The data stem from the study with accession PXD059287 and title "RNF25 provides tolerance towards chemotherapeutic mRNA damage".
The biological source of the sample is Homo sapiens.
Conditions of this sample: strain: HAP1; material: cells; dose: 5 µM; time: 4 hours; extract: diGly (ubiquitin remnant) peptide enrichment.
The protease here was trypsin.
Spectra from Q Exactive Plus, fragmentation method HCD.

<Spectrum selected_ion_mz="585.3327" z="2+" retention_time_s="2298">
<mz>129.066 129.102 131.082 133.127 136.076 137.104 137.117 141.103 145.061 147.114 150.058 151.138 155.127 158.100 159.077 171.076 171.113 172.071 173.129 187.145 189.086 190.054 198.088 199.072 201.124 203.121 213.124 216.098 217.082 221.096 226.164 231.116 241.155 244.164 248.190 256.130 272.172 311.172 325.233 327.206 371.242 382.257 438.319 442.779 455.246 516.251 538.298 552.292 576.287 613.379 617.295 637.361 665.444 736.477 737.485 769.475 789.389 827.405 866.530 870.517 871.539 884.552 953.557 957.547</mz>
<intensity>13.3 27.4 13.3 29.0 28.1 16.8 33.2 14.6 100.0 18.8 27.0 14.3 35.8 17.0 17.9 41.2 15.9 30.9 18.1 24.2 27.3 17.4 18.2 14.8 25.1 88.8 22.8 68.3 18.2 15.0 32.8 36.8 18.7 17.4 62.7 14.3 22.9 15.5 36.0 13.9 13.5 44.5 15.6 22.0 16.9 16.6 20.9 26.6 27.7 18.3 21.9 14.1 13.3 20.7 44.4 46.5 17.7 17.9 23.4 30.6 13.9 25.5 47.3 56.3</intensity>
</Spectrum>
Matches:
  [Acetyl]-AVSTGVK[GG]VPR (confidence 90%)
Precursor mass error: -4.8 ppm; Share of listed intensity explained: 12%; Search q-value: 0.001; Organism: Homo sapiens; Measured neutral mass: 1168.651 Da
Annotated peaks:
- y2, 272.17
- y3, 371.24
- y4, 613.38
- y6, 769.48
- y7, 870.52
- y8, 957.55
- b2, 213.12